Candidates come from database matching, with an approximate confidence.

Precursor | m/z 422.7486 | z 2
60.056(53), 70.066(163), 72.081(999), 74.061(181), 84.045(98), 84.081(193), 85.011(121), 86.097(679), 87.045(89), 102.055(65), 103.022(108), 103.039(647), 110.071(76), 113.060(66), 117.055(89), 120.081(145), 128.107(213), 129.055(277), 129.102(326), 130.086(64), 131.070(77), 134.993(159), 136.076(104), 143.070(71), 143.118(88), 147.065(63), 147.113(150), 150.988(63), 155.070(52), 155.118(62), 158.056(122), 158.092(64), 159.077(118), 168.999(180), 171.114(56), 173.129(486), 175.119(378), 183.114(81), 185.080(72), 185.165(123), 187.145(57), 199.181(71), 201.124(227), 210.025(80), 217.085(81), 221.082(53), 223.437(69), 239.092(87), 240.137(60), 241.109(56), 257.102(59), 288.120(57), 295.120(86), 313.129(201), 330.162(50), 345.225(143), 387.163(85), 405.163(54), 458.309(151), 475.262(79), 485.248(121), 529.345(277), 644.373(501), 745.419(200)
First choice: VTDALAVR
Conf.: 99%
Modifications: none
Chemical formula: C36H65N11O12
Precursor error: +1.5 ppm
Intensity explained: 45%
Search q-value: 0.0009
Order taken from the database: A6-V7
Identified fragments: 72.081 immonium V, 86.097 immonium L/I, 644.373 y6, 173.129 a2, 175.119 y1, 529.345 y5, 201.124 b2, 745.419 y7, 74.061 immonium T, 458.309 y4, 345.225 y3, 143.118 internal AV-CO, 183.114 b2-H2O, 158.092 y1-NH3, 288.120 internal TDA, 171.114 internal AV

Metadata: The study's record names Chlamydomonas reinhardtii and Saccharomyces cerevisiae. Yeast grown in full glucose medium, glass-bead lysis, GFP-Trap pull-down, on-bead trypsin digest, C18 stage tips; 30 cm C18 column, 90 min gradient, Q Exactive HF, data-dependent top15 HCD. Experimental condition: material: cell lysate; medium: full medium with 2% glucose; extract: GFP-Trap co-immunoprecipitation, on-bead tryptic digest. Proteolysis was carried out with trypsin. Acquisition was done on Q Exactive HF. Note that fragments of known charge are reported as if singly charged.